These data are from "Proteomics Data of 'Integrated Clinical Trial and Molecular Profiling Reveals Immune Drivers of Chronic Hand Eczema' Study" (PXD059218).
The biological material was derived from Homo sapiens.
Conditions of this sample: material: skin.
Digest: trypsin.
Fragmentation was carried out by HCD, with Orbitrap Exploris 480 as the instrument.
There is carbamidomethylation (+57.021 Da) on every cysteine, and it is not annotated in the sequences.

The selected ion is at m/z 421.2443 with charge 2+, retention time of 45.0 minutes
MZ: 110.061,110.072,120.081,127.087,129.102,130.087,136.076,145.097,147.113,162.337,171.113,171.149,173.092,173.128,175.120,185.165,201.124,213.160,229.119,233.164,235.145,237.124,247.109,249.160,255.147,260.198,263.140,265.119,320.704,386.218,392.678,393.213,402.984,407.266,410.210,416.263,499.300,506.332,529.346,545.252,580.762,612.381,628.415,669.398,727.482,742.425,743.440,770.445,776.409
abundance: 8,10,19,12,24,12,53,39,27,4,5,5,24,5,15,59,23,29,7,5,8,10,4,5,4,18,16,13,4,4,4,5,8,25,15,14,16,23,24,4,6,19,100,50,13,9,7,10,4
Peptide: ATYVFLK
P(correct): 0.99
PTMs: none | Formula: C42H64N8O10 | Matched intensity: 41% | Cleavages seen: 6 of 6 | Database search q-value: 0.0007 | From protein: Tetratricopeptide repeat protein 39B (TTC39B, Q5VTQ0) | Protein's organism: Homo sapiens | Neutral mass: 840.474 Da
What each peak is: F immonium at 120.081, y(1)-18 at 129.102, y(1)-17 at 130.087, Y immonium at 136.076, a(2) at 145.097, y(1) at 147.113, b(2) at 173.092, y(2) at 260.198, y(3) at 407.266, internal-YVF at 410.210, y(4) at 506.332, y(5) at 669.398, y(6) at 770.445